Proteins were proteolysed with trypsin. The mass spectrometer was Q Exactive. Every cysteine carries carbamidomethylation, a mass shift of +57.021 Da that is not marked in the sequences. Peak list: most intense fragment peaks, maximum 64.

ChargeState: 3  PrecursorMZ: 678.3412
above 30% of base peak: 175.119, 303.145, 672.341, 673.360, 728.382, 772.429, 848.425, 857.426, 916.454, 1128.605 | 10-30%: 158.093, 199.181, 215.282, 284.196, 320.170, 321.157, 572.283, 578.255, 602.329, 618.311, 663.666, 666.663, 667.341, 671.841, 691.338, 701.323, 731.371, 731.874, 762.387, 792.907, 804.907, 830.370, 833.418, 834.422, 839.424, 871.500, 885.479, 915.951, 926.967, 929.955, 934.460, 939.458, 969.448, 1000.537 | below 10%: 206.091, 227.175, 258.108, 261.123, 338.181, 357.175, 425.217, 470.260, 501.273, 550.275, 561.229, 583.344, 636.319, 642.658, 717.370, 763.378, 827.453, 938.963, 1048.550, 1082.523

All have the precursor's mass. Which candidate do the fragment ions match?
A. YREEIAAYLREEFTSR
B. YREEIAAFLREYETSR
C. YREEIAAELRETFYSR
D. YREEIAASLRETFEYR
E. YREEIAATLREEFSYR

Choice E (YREEIAATLREEFSYR). Per candidate, the matched b and y ions number 12 for A, 12 for B, 16 for C, 14 for D and 23 for E.

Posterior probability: 0.99
Identified fragments:
mz,ion
857.426,y14(2+)
175.119,y1
916.454,b8-H2O
848.425,b14(2+)
672.341,precursor-H2O(3+)
303.145,b2-NH3
728.382,y12(2+)
830.370,y6
572.283,y4
731.874,b12(2+)+i
839.424,b14-H2O(2+)
731.371,b12(2+)
762.387,b6
969.448,y7-NH3
929.955,b15(2+)
671.841,y11(2+)
792.907,y13(2+)
158.093,y1-NH3
934.460,b8
804.907,b13(2+)
578.255,b4
701.323,y5
602.329,b10(2+)
833.418,b7
320.170,b2
926.967,y15-NH3(2+)
691.338,b5
321.157,y2-NH3
338.181,y2
1082.523,y8-NH3
550.275,y8(2+)
425.217,y3
636.319,y10(2+)
561.229,b4-NH3